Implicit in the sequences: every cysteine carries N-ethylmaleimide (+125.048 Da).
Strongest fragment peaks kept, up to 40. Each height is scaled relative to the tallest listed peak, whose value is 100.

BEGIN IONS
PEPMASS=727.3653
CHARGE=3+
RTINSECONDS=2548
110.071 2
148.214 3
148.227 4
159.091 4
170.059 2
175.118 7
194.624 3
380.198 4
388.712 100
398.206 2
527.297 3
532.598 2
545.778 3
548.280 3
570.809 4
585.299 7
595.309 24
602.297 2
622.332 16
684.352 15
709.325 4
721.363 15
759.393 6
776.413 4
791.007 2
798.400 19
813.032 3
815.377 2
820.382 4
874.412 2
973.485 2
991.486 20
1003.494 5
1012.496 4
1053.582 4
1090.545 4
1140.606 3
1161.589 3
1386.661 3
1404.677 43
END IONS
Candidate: EGELRPPPDVAQDPNSFRR
Conf.: 90%
Modified residues: none; Theoretical neutral mass: 2179.0770 Da; Share of listed intensity explained: 83%; Bond coverage: 8 of 18; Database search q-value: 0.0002; Precursor neutral mass: 2179.074 Da
Interpreted peaks: 175.12 = y1 | 776.41 = y6 | 388.71 = y6++ | 595.31 = y10++ | 798.40 = y14++ | 622.33 = y16+++ | 684.35 = y18+++ | 585.30 = b5 | 991.49 = b9 | 1090.55 = b10 | 545.78 = b10++ | 1161.59 = b11 | 1404.68 = b13 | 1003.49 = b18++ | 759.39 = y6-NH3 | 380.20 = y6-NH3++ | 874.41 = y7-NH3 | 973.49 = b9-H2O | 1386.66 = b13-H2O | 721.36 = prec-H2O+++

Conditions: The study's record names Yarrowia lipolytica and Rhodotorula toruloides. The sample: strain: IFO0880; material: cells; method: label-free data-dependent acquisition, Orbitrap Fusion Lumos. Proteolytic enzyme: trypsin. Fragmented by HCD.